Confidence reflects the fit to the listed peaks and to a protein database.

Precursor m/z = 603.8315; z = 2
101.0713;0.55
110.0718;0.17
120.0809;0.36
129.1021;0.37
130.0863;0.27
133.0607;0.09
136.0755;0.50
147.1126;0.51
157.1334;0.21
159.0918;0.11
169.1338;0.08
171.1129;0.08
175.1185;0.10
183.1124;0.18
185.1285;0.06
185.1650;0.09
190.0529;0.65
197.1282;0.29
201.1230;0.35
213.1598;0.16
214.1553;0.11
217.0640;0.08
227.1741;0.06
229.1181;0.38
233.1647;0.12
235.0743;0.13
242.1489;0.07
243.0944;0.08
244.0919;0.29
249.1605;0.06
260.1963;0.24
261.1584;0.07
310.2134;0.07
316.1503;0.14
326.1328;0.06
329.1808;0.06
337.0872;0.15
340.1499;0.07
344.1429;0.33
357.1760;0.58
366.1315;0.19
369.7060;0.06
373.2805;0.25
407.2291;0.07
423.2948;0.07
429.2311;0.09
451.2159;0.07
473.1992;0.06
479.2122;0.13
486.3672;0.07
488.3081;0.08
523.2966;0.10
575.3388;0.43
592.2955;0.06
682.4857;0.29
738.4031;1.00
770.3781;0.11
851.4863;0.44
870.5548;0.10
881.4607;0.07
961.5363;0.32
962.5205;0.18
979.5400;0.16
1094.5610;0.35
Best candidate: [Acetyl]-M[Oxidation]M[Oxidation]STPVILLK
How sure: very likely, 90%
Chemical formula: C53H95N11O16S2
Precursor error: +7.0 ppm
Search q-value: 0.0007
From protein: T-complex protein 1 subunit eta (cct7, Q8JHG7)
Position in protein: 1-10
Taxon: Danio rerio
Order taken from the database: S3-T4, P5-V6
Peak identities: 147.11 y1 | 260.20 y2 | 373.28 y3 | 486.37 y4 | 682.49 y6 | 190.05 b1 | 337.09 b2 | 129.10 y1-H2O | 130.09 y1-NH3 | 770.38 b7-CH4SO

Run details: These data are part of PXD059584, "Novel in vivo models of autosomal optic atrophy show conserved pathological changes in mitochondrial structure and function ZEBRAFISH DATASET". This one is from Danio rerio. Recorded for this sample: material: larval heads. The peptides result from digestion with trypsin. MS instrument: Q Exactive. Fragment m/z values are singly charged equivalents where a charge could be assigned, and as recorded otherwise.